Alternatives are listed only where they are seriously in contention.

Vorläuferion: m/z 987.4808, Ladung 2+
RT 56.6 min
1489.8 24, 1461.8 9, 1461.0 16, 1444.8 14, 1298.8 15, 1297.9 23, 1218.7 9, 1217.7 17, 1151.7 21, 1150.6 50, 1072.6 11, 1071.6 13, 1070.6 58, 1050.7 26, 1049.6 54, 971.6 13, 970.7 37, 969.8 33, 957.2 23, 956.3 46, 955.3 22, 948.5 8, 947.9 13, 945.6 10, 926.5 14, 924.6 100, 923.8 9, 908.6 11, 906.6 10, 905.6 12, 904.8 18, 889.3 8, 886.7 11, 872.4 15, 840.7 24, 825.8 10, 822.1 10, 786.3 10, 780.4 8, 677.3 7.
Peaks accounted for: 886.7 [b8-18]; 904.8 [b8]; 905.6 [b8 M+1]; 923.8 [y16^2]; 1070.6 [y9]; 1071.6 [y9 M+1]; 1217.7 [y10]; 1218.7 [y10 M+1]
Putative peptide: KTSDVLLM(ox)PGEEFSYNK
P(correct): 60%

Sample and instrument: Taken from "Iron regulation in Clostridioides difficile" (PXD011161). Material from Clostridioides difficile 050-P50-2011 was analysed. Experimental condition: material: cells (cytoplasmic proteome); genotype: wild type; treatment: high iron; dose: 15 µM iron; time: exponential growth phase; medium: Clostridium difficile minimal medium (CDMM). Cleavage enzyme: trypsin. Instrument used: LTQ Orbitrap Elite. Fragmentation used: CID. Fragments were measured at unit resolution, so match them within 0.5 m/z.